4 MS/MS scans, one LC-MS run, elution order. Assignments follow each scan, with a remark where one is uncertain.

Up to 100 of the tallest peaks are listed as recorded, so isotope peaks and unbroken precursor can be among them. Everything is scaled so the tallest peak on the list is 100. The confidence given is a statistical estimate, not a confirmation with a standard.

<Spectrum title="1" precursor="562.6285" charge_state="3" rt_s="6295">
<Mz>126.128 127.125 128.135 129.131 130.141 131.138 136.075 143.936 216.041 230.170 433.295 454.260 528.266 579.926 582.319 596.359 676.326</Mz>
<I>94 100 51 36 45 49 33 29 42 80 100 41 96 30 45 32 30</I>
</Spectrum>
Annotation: 433.295 -> y2; 676.326 -> y3; 454.260 -> b2; 582.319 -> b3; 136.075 -> Y immonium; 216.041 -> Y(ph) immonium; 230.170 -> cleaved tag; 126.128 -> reporter; 127.125 -> reporter; 128.135 -> reporter; 129.131 -> reporter; 130.141 -> reporter; 131.138 -> reporter
Ranked matches:
- [TMT6plex]-HSQLSDLY[Phospho]GK[TMT6plex]	more likely than not
- [TMT6plex]-HSQLS[Phospho]DLYGK[TMT6plex]	less likely
Species: Mus musculus | Precursor neutral mass: 1684.864 Da

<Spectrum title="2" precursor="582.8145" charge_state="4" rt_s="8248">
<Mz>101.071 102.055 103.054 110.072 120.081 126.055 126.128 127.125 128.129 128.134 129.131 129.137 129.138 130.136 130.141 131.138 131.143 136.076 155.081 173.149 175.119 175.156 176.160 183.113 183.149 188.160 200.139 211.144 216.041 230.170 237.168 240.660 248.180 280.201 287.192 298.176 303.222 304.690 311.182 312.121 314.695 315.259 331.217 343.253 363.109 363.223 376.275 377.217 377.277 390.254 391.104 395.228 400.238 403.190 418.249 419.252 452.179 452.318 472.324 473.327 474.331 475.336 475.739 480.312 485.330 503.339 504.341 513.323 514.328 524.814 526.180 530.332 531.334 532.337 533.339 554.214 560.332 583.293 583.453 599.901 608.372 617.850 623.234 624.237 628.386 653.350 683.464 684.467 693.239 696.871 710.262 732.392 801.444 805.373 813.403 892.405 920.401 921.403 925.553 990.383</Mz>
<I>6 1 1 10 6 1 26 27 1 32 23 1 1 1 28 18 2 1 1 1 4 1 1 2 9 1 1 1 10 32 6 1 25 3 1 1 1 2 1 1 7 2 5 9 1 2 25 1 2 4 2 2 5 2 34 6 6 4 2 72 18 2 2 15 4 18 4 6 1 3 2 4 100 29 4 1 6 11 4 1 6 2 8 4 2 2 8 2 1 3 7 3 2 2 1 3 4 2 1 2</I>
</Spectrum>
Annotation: 376.275 -> y1; 473.327 -> y2; 237.168 -> y2^2+; 683.464 -> y4; 331.217 -> b1; 418.249 -> b2; 531.334 -> b3; 628.386 -> b4; 925.553 -> b7; 653.350 -> y9-98^2+; 696.871 -> y10-98^2+; 400.238 -> b2-18; 513.323 -> b3-18; 303.222 -> a1; 390.254 -> a2; 503.339 -> a3; 155.081 -> internal-PG; 183.149 -> internal-LP-28; 211.144 -> internal-LP; 298.176 -> internal-SLP; 311.182 -> internal-PGR; 395.228 -> internal-SLPP; 554.214 -> internal-PGRY[Phospho]; 136.076 -> Y immonium; 216.041 -> Y(ph) immonium; 230.170 -> cleaved tag; 126.128 -> reporter; 127.125 -> reporter; 128.129 -> reporter; 128.134 -> reporter; 129.131 -> reporter; 129.137 -> reporter; 129.138 -> reporter; 130.136 -> reporter; 130.141 -> reporter; 131.138 -> reporter; 131.143 -> reporter; 377.277 -> y1 isotope; 419.252 -> b2 isotope; 474.331 -> y2 isotope; 475.336 -> y2 2nd isotope; 504.341 -> a3 isotope; 514.328 -> b3-18 isotope; 532.337 -> b3 isotope; 533.339 -> b3 2nd isotope; 684.467 -> y4 isotope
Ranked matches:
- [TMT6plex]-TSLPPISPGRY[Phospho]S[Phospho]PIPK[TMT6plex]	highly likely
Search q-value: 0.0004 | Species: Mus musculus | Precursor neutral mass: 2327.229 Da | Residues the ladder does not order: P5-S7, P8-S12, P13-I14

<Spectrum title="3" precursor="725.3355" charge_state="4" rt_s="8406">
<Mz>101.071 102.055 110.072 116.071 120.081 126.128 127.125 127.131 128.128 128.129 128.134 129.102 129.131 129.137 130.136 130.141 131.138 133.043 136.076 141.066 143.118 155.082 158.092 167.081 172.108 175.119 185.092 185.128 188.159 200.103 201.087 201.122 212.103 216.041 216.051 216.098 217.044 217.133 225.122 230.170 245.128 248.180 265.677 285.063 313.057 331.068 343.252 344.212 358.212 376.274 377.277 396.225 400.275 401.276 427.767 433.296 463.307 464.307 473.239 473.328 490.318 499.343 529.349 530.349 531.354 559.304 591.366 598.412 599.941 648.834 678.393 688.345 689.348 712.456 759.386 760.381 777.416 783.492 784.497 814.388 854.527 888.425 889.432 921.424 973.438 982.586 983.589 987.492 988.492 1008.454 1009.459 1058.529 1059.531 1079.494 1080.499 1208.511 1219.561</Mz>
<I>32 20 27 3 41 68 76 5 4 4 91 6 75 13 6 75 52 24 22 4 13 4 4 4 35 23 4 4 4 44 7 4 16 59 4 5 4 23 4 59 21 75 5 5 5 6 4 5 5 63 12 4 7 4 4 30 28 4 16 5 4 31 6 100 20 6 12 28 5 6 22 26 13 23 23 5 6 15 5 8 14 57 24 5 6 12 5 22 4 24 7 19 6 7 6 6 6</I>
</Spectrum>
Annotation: 376.274 -> y1; 433.296 -> y2; 530.349 -> y3; 265.677 -> y3^2+; 777.416 -> y5; 1208.511 -> y8; 344.212 -> b1; 559.304 -> b3; 688.345 -> b4; 759.386 -> b5; 888.425 -> b6; 987.492 -> b7; 1058.529 -> b8; 358.212 -> internal-PFI; 473.239 -> internal-PFID; 101.071 -> Q immonium; 102.055 -> E immonium; 120.081 -> F immonium; 133.043 -> C(cam) immonium; 136.076 -> Y immonium; 216.041 -> Y(ph) immonium; 230.170 -> cleaved tag; 126.128 -> reporter; 127.125 -> reporter; 127.131 -> reporter; 128.128 -> reporter; 128.129 -> reporter; 128.134 -> reporter; 129.131 -> reporter; 129.137 -> reporter; 130.136 -> reporter; 130.141 -> reporter; 131.138 -> reporter; 217.044 -> Y(ph) immonium isotope; 377.277 -> y1 isotope; 531.354 -> y3 isotope; 689.348 -> b4 isotope; 889.432 -> b6 isotope; 988.492 -> b7 isotope; 1059.531 -> b8 isotope
Ranked matches:
- [TMT6plex]-NSQEAEVAC[Carbamidomethyl]PFIDSTY[Phospho]SC[Carbamidomethyl]PGK[TMT6plex]	highly likely
Species: Mus musculus | Precursor neutral mass: 2897.313 Da | Residues the ladder does not order: S2-Q3, C9-D13, S14-Y16, S17-C18

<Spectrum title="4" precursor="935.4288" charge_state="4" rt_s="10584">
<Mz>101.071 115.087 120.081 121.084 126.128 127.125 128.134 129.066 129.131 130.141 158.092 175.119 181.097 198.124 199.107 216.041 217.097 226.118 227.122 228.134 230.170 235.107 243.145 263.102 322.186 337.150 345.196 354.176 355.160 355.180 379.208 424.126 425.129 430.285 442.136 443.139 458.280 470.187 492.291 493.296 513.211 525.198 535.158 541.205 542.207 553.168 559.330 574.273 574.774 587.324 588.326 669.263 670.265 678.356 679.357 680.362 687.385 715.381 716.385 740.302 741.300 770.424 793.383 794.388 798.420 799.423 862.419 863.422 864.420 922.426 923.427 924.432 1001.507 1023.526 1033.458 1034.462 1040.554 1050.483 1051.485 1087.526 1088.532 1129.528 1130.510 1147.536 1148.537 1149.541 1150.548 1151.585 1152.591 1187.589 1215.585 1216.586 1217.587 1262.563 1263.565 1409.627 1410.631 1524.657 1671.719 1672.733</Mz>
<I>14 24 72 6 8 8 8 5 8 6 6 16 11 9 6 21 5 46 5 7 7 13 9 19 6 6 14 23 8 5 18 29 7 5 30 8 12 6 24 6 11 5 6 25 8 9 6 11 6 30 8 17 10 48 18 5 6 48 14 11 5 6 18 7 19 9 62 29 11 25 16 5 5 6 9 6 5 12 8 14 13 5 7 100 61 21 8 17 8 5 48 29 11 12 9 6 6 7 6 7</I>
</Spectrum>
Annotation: 175.119 -> y1; 322.186 -> y2; 379.208 -> y3; 492.291 -> y4; 678.356 -> y6; 793.383 -> y7; 922.426 -> y8; 1050.483 -> y9; 1147.536 -> y10; 574.273 -> y10^2+; 1262.563 -> y11; 1409.627 -> y12; 1524.657 -> y13; 1671.719 -> y14; 345.196 -> b1; 458.280 -> b2; 587.324 -> b3; 715.381 -> b4; 862.419 -> b5; 1087.526 -> b7; 1215.585 -> b8; 158.092 -> y1-17; 1033.458 -> y9-17; 1129.528 -> y10-18; 1130.510 -> y10-17; 798.420 -> b5-64; 1023.526 -> b7-64; 1151.585 -> b8-64; 430.285 -> a2; 559.330 -> a3; 687.385 -> a4; 1187.589 -> a8; 181.097 -> internal-PT-18; 198.124 -> internal-PQ-28; 199.107 -> internal-PT; 226.118 -> internal-PQ; 228.134 -> internal-VQ; 235.107 -> internal-FD-28; 263.102 -> internal-FD; 337.150 -> internal-PQE-18; 354.176 -> internal-PQQ; 355.160 -> internal-PQE; 424.126 -> internal-PTY[Phospho]-18; 442.136 -> internal-PTY[Phospho]; 470.187 -> internal-DPQE; 525.198 -> internal-FDFD; 541.205 -> internal-PTY[Phospho]V; 669.263 -> internal-PTY[Phospho]VQ; 740.302 -> internal-PTY[Phospho]VQA; 101.071 -> Q immonium; 120.081 -> F immonium; 216.041 -> Y(ph) immonium; 230.170 -> cleaved tag; 126.128 -> reporter; 127.125 -> reporter; 128.134 -> reporter; 129.131 -> reporter; 130.141 -> reporter; 121.084 -> F immonium isotope; 227.122 -> internal-PQ isotope; 355.180 -> internal-PQQ isotope; 425.129 -> internal-PTY[Phospho]-18 isotope; 443.139 -> internal-PTY[Phospho] isotope; 493.296 -> y4 isotope; 542.207 -> internal-PTY[Phospho]V isotope; 574.774 -> y10^2+ isotope; 588.326 -> b3 isotope; 670.265 -> internal-PTY[Phospho]VQ isotope; 679.357 -> y6 isotope; 680.362 -> y6 2nd isotope; 716.385 -> b4 isotope; 741.300 -> internal-PTY[Phospho]VQA isotope; 794.388 -> y7 isotope; 799.423 -> b5-64 isotope; 863.422 -> b5 isotope; 864.420 -> b5 2nd isotope; 923.427 -> y8 isotope; 924.432 -> y8 2nd isotope; 1034.462 -> y9-17 isotope; 1051.485 -> y9 isotope; 1088.532 -> b7 isotope; 1148.537 -> y10 isotope; 1149.541 -> y10 2nd isotope; 1150.548 -> y10 3rd isotope; 1152.591 -> b8-64 isotope; 1216.586 -> b8 isotope; 1217.587 -> b8 2nd isotope; 1263.565 -> y11 isotope; 1410.631 -> y12 isotope; 1672.733 -> y14 isotope
Ranked matches:
- [TMT6plex]-DIEQM[Oxidation]PQQPTY[Phospho]VQALFDFDPQEDGELGFR	more likely than not
- [TMT6plex]-DIEQM[Oxidation]PQQPT[Phospho]YVQALFDFDPQEDGELGFR	less likely
Species: Mus musculus | Precursor neutral mass: 3737.686 Da

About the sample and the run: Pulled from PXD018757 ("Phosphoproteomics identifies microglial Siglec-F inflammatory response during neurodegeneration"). Biological source: Mus musculus. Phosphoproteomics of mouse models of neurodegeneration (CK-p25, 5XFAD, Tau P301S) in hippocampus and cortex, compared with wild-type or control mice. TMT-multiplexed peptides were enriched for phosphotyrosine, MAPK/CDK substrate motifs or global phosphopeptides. The sample: method: TMT labelled, phosphopeptide enrichment, LC-MS/MS; extract: phosphotyrosine enrichment. For digestion, trypsin was used. Fragmentation was done with HCD.